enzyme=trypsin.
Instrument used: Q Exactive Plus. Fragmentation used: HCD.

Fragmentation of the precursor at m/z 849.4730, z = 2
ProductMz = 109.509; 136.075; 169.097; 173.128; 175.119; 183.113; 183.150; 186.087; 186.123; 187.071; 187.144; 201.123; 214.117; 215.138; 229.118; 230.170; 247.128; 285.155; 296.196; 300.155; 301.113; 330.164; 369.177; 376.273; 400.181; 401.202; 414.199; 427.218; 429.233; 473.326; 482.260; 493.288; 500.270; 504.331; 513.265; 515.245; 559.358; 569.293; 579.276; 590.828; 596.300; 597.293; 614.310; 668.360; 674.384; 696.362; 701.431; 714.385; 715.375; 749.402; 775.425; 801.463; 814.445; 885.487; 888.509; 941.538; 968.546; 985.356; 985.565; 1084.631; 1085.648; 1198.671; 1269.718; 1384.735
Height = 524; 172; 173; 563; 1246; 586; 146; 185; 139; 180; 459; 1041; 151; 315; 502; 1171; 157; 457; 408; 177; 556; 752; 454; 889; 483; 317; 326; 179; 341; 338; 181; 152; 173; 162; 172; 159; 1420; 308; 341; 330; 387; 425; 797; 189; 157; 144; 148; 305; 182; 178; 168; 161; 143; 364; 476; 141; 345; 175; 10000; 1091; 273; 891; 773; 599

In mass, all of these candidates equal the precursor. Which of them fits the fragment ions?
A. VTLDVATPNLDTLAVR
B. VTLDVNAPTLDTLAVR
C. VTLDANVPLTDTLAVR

C: VTLDANVPLTDTLAVR.

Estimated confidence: confident
What each peak is: a2 = 173.128, y1 = 175.119, b2-H2O = 183.113, int. AN = 186.087, int. NV-CO = 186.123, int. DA = 187.071, int. TL-CO = 187.144, b2 = 201.123, int. NV = 214.117, int. TL = 215.138, int. LD = 229.118, int. ANV = 285.155, b3-H2O = 296.196, int. LDA = 300.155, int. DAN = 301.113, int. TLD = 330.164, int. DANV = 400.181, int. TLDA = 401.202, int. LDAN = 414.199, int. PLTD = 427.218, b4 = 429.233, b5-H2O = 482.260, y9^2 = 493.288, b5 = 500.270, y5 = 559.358, y11-H2O^2 = 590.828, b6-H2O = 596.300, b6-NH3 = 597.293, b6 = 614.310, y6 = 674.384, b7-NH3 = 696.362, y7 = 775.425, y8 = 888.509, y9-NH3 = 968.546, y9 = 985.565, y10 = 1084.631, y11 = 1198.671, y12 = 1269.718, y13 = 1384.735